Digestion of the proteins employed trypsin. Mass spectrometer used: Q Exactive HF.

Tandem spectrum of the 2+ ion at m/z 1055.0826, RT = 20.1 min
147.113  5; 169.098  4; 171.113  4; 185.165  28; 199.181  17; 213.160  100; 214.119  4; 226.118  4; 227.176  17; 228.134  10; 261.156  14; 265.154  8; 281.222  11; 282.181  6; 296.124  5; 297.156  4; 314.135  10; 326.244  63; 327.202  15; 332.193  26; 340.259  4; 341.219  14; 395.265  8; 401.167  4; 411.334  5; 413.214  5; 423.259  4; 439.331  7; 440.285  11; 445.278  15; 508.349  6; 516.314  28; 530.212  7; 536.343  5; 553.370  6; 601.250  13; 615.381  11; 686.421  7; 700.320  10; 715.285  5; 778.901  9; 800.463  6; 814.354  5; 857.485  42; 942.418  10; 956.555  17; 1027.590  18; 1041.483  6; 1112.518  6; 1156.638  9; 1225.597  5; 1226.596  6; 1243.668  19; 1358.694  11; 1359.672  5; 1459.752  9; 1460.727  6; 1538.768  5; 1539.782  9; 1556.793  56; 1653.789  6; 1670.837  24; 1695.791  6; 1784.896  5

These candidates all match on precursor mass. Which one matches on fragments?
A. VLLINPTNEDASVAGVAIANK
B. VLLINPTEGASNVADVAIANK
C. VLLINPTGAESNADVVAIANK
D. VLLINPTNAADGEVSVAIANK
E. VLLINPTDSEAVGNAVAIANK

E

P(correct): 0.99
Peak annotations:
y1+	147.113
y2+	261.156
y3+	332.193
y4+	445.278
y5+	516.314
y6+	615.381
y7+	686.421
y8+	800.463
y9+	857.485
y10+	956.555
y11+	1027.590
y12+	1156.638
y13+	1243.668
y14+	1358.694
y15+	1459.752
y16+	1556.793
y16++	778.901
y17+	1670.837
b2+	213.160
b3+	326.244
b4+	439.331
b5+	553.370
b5-NH3+	536.343
a2+	185.165
a4+	411.334
internal-AV	171.113
internal-LL-CO	199.181
internal-LL	227.176
internal-IN	228.134
internal-PTD-H2O	296.124
internal-PTD	314.135
internal-LLI	340.259
internal-LIN	341.219
internal-PTDS	401.167
internal-PTDSE	530.212
internal-PTDSEA	601.250